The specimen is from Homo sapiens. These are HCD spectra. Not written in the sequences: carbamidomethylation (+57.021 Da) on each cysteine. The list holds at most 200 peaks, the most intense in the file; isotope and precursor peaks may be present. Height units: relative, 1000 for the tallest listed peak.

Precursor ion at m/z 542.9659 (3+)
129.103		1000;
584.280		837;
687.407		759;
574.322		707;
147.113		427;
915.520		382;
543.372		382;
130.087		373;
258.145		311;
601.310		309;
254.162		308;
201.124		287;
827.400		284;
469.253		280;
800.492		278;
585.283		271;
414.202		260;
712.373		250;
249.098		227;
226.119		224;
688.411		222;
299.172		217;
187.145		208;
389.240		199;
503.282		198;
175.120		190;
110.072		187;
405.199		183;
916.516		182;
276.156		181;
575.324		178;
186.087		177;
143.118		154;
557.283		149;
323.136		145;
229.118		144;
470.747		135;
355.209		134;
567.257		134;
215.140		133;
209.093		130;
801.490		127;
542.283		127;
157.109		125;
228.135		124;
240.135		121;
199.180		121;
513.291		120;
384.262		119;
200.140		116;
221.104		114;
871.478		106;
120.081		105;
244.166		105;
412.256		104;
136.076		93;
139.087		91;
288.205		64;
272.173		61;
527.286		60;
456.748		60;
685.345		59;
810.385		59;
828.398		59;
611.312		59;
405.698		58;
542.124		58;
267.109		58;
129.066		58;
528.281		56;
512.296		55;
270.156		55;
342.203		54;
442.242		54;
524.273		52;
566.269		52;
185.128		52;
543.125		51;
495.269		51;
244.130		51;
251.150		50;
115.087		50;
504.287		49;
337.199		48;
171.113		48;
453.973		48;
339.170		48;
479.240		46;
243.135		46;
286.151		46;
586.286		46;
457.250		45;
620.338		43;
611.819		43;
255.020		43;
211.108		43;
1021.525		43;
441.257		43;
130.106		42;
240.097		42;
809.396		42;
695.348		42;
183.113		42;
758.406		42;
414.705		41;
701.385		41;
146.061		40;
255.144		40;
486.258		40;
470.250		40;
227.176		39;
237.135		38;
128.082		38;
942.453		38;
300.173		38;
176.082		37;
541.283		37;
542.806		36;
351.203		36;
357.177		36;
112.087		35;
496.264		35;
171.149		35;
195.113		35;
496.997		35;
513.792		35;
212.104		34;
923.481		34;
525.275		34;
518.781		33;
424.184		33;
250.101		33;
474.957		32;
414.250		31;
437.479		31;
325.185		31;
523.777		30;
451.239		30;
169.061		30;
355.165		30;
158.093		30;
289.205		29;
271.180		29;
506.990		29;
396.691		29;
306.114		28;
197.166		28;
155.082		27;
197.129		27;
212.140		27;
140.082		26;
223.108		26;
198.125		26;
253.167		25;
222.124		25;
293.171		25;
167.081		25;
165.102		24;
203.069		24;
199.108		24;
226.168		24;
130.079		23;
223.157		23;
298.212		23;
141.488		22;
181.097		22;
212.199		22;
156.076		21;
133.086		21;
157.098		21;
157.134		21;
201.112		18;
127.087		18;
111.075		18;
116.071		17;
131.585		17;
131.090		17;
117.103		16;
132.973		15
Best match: RPTNDKDLLANIEK
Chance of being right: 0.99
Other candidates: none found
Modified residues: none; Chemical formula: C69H119N21O24; Calculated monoisotopic mass: 1625.8737 Da; Explained intensity: 63%; Cleavages seen: 12 of 13; From protein: Guanylate-binding protein 6 (GBP6, Q6ZN66); Position in protein: 238-251; Order not shown by the fragments: R1-P2
Annotation: 147.113 y1+; 276.156 y2+; 389.240 y3+; 503.282 y4+; 574.322 y5+; 687.407 y6+; 800.492 y7+; 915.520 y8+; 254.162 b2+; 355.209 b3+; 469.253 b4+; 584.280 b5+; 712.373 b6+; 827.400 b7+; 414.202 b7++; 470.747 b8++; 527.286 b9++; 129.103 y1-H2O+; 130.087 y1-NH3+; 258.145 y2-H2O+; 486.258 y4-NH3+; 237.135 b2-NH3+; 337.199 b3-H2O+; 451.239 b4-H2O+; 566.269 b5-H2O+; 567.257 b5-NH3+; 695.348 b6-NH3+; 809.396 b7-H2O+; 810.385 b7-NH3+; 405.199 b7-H2O++; 518.781 b9-NH3++; 611.312 b11-NH3++; 226.168 a2+; 441.257 a4+; 157.134 LA-CO internal; 158.093 AN-CO internal; 171.113 PT-CO internal; 181.097 PT-H2O internal; 185.128 LA internal; 186.087 AN internal; 199.108 PT internal; 199.180 LL-CO internal; 200.140 NI-CO internal; 201.124 DL-CO internal; 215.140 IE-CO internal; 227.176 LL internal; 228.135 NI internal; 229.118 DL internal; 243.135 IE internal; 244.130 DK internal; 298.212 LLA internal; 299.172 LAN internal; 342.203 DLL internal; 357.177 NIE internal; 412.256 LLAN internal; 112.087 immonium R-NH3; 130.106 y1-H2O+ isotope; 131.090 y1-NH3+ isotope; 300.173 LAN internal isotope; 405.698 b7-H2O++ isotope; 414.705 b7++ isotope; 504.287 y4+ isotope; 575.324 y5+ isotope; 585.283 b5+ isotope; 586.286 b5+ 2nd isotope; 611.819 b11-NH3++ isotope; 688.411 y6+ isotope; 801.490 y7+ isotope; 828.398 b7+ isotope; 916.516 y8+ isotope